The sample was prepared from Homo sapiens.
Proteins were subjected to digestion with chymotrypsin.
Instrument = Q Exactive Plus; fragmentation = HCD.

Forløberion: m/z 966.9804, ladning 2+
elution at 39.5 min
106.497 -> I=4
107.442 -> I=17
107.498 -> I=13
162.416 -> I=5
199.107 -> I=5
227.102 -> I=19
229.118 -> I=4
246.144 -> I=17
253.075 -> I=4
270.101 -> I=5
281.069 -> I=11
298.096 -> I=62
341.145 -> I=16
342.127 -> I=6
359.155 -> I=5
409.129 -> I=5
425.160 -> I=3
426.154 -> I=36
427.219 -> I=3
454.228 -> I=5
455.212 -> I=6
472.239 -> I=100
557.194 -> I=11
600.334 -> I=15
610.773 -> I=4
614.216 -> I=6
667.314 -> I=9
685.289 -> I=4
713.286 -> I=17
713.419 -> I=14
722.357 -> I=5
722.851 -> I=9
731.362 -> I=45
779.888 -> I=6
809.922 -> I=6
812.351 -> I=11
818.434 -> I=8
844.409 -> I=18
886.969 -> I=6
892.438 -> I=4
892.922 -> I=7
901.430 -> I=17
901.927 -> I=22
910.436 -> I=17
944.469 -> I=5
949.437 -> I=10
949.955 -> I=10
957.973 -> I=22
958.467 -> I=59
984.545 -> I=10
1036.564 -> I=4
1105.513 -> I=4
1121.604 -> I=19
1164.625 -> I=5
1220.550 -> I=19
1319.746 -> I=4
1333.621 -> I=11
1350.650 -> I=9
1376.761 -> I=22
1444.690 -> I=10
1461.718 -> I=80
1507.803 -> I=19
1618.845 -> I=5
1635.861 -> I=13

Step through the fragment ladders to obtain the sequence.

The 2+ precursor ion, m/z 966.9804, has neutral mass 1931.946 Da.

Stepping through the y ions from the C-terminus, beginning from water plus a proton (19.018):
y2 246.144: +227.126 = a gap (could be A + R, or L/I + N, or Q + V, in either order)
y4 472.239: +226.095 = a gap (could be E + P, in either order)
y5 600.334: +128.095 = K
y6 713.419: +113.085 = L/I
y8 984.545: +271.126 = a gap (could be D + R, in either order)
y9 1121.604: +137.059 = H
y11 1319.746: +198.142 = maybe V + V
y12 1376.761: +57.015 = G
y13 1507.803: +131.042 = M
y14 1635.861: +128.058 = Q
Subtracting the last y ion from MH+: 297.09 = a gap (could be C(+57.02) + H, in either order)

Reading the b ions from the N-terminus, with a proton (1.007) as the start:
b2 298.096: +297.089 = a gap (could be C(+57.02) + H, in either order)
b3 426.154: +128.058 = Q
b4 557.194: +131.040 = M
b5 614.216: +57.022 = G
b6 713.286: +99.070 = V
b7 812.351: +99.065 = V
b9 1105.513: +293.162 = a gap (could be H + R, in either order)
b10 1220.550: +115.037 = D
b11 1333.621: +113.071 = L/I
b12 1461.718: +128.097 = K

b 1105.513 plus y 984.545 differs from the neutral mass plus two protons by 156.10 = R

Together the steps give [gap 297.089]QMGVVHRDLK[gap 226.095][gap 227.126], with each open stretch written as its mass. L stands for leucine or isoleucine, which have the same mass.

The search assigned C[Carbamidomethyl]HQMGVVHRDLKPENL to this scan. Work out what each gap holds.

The gap of 297.089 is C[Carbamidomethyl]H, calculated 297.090.
The gap of 226.095 is PE, calculated 226.095.
The gap of 227.126 is NL, calculated 227.127.
The whole peptide comes to 1931.946 Da, against 1931.946 measured.

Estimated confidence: 99%
Peak annotations:
m/z 246.144: y2
m/z 472.239: y4
m/z 600.334: y5
m/z 713.419: y6
m/z 984.545: y8
m/z 1121.604: y9
m/z 1319.746: y11
m/z 1376.761: y12
m/z 1507.803: y13
m/z 1635.861: y14
m/z 818.434: y14^2+
m/z 886.969: y15^2+
m/z 298.096: b2
m/z 426.154: b3
m/z 557.194: b4
m/z 614.216: b5
m/z 713.286: b6
m/z 812.351: b7
m/z 1105.513: b9
m/z 1220.550: b10
m/z 610.773: b10^2+
m/z 1333.621: b11
m/z 667.314: b11^2+
m/z 1461.718: b12
m/z 731.362: b12^2+
m/z 779.888: b13^2+
m/z 844.409: b14^2+
m/z 901.430: b15^2+
m/z 229.118: y2-NH3
m/z 454.228: y4-H2O
m/z 455.212: y4-NH3
m/z 1618.845: y14-NH3
m/z 809.922: y14-NH3^2+
m/z 409.129: b3-NH3
m/z 1444.690: b12-NH3
m/z 722.357: b12-H2O^2+
m/z 722.851: b12-NH3^2+
m/z 892.922: b15-NH3^2+
m/z 270.101: a2
m/z 685.289: a6
m/z 957.973: precursor-H2O^2+
m/z 958.467: precursor-NH3^2+
m/z 199.107: internal-PE-CO
m/z 227.102: internal-PE
m/z 341.145: internal-PEN
m/z 901.927: b15^2+ isotope